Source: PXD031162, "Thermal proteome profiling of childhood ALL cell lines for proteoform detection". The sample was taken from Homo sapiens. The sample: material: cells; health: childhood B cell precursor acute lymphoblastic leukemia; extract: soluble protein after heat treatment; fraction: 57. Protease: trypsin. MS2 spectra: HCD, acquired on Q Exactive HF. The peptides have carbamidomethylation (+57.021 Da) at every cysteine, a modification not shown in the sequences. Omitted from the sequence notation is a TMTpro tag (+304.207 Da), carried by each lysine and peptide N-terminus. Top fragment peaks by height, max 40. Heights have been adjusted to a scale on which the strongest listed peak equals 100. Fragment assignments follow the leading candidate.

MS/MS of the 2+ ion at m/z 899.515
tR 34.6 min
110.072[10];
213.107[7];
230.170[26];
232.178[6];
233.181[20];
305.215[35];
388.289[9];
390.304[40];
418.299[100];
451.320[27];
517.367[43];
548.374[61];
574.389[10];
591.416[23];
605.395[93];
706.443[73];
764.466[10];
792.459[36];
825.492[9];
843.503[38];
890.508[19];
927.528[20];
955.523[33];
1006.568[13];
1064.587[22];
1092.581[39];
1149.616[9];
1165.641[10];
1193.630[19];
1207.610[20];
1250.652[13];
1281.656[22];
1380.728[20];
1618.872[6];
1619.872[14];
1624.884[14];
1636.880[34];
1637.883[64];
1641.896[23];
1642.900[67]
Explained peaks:
y1 451.320
y2 548.374
y3 605.395
y4 706.443
y5 843.503
y6 1006.568
y8 1281.656
y9 1380.728
b1 418.299
b2 517.367
b3 574.389
b4 792.459
b5 955.523
b6 1092.581
b7 1193.630
b8 1250.652
y5-H2O 825.492
y7-NH3 1207.610
a1 390.304
a4 764.466
a5 927.528
a6 1064.587
a7 1165.641
parent-H2O++ 890.508
immonium H 110.072
intact tag 305.215
Suggested sequence: IVGW[+31.9898]YHTGPK
Conf.: highly likely
Elemental formula: C72[13C]14H130N16[15N]4O21
Calculated mass: 1797.0070 Da
Intensity explained: 72%
Bonds covered: 9 of 9
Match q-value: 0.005
From protein: 26S proteasome non-ATPase regulatory subunit 7 (PSMD7, P51665)
Location: 91-100
Precursor neutral mass: 1797.015 Da
Residues the ladder does not order: none